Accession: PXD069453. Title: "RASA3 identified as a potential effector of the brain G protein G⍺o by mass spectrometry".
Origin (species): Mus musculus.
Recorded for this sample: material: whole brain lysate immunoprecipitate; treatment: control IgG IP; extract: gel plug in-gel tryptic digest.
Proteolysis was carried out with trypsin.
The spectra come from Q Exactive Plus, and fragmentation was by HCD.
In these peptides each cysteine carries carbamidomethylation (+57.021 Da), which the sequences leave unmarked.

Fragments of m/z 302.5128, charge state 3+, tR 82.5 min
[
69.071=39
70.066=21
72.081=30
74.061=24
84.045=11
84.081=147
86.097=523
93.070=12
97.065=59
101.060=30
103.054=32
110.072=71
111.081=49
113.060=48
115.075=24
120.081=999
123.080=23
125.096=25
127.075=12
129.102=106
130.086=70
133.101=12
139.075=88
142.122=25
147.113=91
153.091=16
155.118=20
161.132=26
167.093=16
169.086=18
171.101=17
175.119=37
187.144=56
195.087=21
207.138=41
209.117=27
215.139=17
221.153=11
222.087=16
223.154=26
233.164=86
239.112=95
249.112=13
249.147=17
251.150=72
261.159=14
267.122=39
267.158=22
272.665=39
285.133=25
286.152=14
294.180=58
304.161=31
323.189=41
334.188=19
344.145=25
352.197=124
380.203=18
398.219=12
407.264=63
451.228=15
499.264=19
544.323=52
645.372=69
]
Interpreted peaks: y1 +K at 147.11, y1++ at 74.06, y2 +F at 294.18, y3 +L at 407.26, y4 +H at 544.32, y4++ at 272.67, y5 +T at 645.37, y5++ at 323.19, b2 +FI at 261.16, b4 +TH at 499.26, y1-H2O at 129.10, y1-NH3 at 130.09, a2 at 233.16, internal IT-CO at 187.14, internal IT at 215.14, internal HL-CO at 223.15, internal TH at 239.11, internal HL at 251.15, internal ITH-H2O at 334.19, internal ITH at 352.20, internal HLF at 398.22, Imm-K-NH3 at 84.08, Imm-L/I at 86.10, Imm-H at 110.07, Imm-F at 120.08
Best match: FITHLFK
Certainty: 99%
Close rivals: none in contention
Mods: none | Error: -0.6 ppm | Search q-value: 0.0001 | Source protein: Vacuolar protein sorting-associated protein 53 homolog (Vps53, Q8CCB4) | Protein positions: 678-684 | Taxon: Mus musculus | Order not shown by the fragments: F1-I2